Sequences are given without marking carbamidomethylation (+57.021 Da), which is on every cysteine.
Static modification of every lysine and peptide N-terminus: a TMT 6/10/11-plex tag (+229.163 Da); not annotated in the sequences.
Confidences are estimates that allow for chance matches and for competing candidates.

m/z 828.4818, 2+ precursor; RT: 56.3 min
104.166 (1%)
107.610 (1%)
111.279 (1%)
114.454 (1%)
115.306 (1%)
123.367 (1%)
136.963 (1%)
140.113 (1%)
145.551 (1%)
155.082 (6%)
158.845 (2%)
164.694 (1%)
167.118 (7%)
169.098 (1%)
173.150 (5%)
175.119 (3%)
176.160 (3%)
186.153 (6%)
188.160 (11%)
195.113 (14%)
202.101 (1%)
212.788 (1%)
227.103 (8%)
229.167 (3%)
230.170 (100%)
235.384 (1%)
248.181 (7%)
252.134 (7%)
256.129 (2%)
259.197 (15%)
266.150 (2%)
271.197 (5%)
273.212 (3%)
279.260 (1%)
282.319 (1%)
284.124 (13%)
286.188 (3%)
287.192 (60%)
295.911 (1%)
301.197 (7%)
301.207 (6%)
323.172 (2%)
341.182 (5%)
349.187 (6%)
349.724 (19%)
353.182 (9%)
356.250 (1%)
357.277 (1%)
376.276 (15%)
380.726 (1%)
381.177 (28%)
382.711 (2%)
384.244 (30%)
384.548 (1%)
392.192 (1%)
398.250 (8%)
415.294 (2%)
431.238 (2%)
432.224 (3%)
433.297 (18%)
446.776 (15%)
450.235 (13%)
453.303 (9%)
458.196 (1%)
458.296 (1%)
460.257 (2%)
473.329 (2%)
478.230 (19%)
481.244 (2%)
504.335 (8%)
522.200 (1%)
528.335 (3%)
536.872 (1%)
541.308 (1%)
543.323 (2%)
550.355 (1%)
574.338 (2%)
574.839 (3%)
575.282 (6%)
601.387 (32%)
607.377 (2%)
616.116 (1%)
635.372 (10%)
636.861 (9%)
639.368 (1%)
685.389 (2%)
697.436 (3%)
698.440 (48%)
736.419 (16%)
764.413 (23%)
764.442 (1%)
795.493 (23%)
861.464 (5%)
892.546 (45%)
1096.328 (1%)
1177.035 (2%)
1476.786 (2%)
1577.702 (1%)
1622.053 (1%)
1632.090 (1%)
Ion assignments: y1+ = 376.276 | y2+ = 433.297 | y3+ = 504.335 | y4+ = 601.387 | y5+ = 698.440 | y6+ = 795.493 | y6++ = 398.250 | y7+ = 892.546 | y7++ = 446.776 | y11++ = 636.861 | y12++ = 685.389 | b1+ = 287.192 | b2+ = 384.244 | b5+ = 635.372 | b6+ = 764.413 | b7+ = 861.464 | a1+ = 259.197 | a2+ = 356.250 | a3+ = 453.303 | a5+ = 607.377 | a6+ = 736.419 | int. PG = 155.082 | int. PP-CO = 167.118 | int. PA = 169.098 | int. PP = 195.113 | int. EP = 227.103 | int. PPG = 252.134 | int. PPA = 266.150 | int. PGE = 284.124 | int. PPAG = 323.172 | int. PPPG = 349.187 | int. PPGE = 381.177 | int. PPPPA = 460.257 | int. PPPGE = 478.230 | int. PPPGEP = 575.282 | whole tag = 230.170
Hits:
1. GPPPGEPPPPAGK	confident, 99%
PTMs: only the fixed ones | Calculated mass: 1654.9448 Da | Error: +2.5 ppm | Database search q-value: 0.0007 | Measured neutral mass: 1654.949 Da

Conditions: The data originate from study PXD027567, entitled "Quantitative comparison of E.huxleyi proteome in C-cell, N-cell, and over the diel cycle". Taxon: Emiliania huxleyi. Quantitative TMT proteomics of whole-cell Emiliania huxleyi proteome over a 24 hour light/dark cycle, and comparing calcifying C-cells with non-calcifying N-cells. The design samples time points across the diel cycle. Cleaved with trypsin. Instrument used: Q Exactive HF. Fragmentation used: HCD.